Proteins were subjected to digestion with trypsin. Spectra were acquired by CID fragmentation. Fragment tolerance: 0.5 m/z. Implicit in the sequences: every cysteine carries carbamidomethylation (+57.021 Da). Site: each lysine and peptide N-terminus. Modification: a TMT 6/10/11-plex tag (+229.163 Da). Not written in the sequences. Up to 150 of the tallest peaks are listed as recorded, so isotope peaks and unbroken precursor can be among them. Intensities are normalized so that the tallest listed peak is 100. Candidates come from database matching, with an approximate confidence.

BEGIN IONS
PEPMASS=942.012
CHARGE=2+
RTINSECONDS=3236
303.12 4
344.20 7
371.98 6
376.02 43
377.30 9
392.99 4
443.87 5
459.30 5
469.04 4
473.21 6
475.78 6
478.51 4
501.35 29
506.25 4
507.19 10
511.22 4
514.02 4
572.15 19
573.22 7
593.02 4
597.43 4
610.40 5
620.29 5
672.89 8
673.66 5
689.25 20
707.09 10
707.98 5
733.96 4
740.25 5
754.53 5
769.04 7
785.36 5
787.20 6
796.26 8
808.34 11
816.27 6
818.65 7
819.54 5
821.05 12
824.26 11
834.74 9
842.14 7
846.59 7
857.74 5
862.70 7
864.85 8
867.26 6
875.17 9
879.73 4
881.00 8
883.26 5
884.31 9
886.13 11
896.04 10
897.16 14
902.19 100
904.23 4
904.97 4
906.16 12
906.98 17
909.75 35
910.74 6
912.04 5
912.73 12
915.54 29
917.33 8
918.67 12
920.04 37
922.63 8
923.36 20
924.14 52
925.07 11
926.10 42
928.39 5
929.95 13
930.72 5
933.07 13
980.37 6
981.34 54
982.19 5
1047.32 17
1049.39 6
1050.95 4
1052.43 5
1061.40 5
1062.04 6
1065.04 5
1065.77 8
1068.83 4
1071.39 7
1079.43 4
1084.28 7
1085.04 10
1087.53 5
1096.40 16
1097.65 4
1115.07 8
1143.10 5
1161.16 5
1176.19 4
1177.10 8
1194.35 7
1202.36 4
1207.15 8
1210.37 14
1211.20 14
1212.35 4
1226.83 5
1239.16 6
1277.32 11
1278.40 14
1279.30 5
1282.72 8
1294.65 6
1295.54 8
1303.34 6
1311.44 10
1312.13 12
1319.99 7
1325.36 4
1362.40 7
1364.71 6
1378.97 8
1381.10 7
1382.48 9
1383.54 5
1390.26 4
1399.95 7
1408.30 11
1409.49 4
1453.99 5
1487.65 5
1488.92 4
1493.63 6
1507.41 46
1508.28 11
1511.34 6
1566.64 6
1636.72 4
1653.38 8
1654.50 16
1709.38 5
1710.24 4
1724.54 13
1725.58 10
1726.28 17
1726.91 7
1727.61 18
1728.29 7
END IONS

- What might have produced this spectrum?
  1. AAEATNDYETLVK (prob. 0.99)

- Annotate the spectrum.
  376.02 y1, 689.25 y4, 981.34 y6, 1096.40 y7, 1210.37 y8, 1311.44 y9, 1382.48 y10, 371.98 b2, 572.15 b4, 787.20 b6, 902.19 b7, 1194.35 b9, 1507.41 b12, 1079.43 y7-NH3, 1493.63 y11-H2O, 884.31 b7-H2O, 1047.32 b8-H2O, 1277.32 b10-H2O, 1278.40 b10-NH3, 933.07 p-H2O++, 573.22 b4 M+1, 982.19 y6 M+1, 1211.20 y8 M+1, 1279.30 b10-NH3 M+1, 1383.54 y10 M+1, 1508.28 b12 M+1